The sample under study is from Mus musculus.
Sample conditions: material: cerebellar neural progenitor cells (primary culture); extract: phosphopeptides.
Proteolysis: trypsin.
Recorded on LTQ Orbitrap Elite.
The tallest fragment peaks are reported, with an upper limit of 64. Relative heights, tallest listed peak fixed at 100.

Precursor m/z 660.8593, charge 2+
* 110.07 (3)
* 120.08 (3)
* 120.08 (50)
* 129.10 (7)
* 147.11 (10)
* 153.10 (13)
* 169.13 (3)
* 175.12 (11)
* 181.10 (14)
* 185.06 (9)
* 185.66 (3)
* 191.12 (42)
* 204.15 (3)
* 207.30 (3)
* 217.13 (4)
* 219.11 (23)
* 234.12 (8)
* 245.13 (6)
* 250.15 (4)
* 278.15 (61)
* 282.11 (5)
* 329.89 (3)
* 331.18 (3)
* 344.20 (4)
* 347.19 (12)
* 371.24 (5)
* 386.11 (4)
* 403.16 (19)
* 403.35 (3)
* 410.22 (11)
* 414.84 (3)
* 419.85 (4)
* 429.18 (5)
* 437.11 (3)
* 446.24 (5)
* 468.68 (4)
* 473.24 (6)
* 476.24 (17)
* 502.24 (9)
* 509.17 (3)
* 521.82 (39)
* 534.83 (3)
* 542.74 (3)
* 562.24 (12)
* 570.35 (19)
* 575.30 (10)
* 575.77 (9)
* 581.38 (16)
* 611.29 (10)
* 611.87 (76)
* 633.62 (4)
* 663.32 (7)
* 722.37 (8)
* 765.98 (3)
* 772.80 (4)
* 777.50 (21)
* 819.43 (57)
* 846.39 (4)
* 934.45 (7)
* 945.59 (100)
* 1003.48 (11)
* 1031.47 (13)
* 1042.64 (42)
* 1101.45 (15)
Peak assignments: 175.12 y(1); 371.24 y(3); 581.38 y(5); 777.50 y(7); 945.59 y(9); 1042.64 y(10); 521.82 y(10)++; 570.35 y(11)++; 181.10 b(2)-H3PO4; 278.15 b(3)-H3PO4; 446.24 b(5)-H3PO4; 611.87 precursor-H3PO4++
Proposed peptides:
* T[Phospho]PPPAPVPIPVR | 99%
Molecular formula: C59H98N15O17P | Error: +2.9 ppm | Cleavages seen: 7 of 11 | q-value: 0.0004 | From protein: Transcription initiation factor TFIID subunit 3 (Taf3, Q5HZG4) | Protein positions: 797-808 | Observed mass: 1319.704 Da | Order not shown by the fragments: P4-A5, P6-V7, P8-I9, P10-V11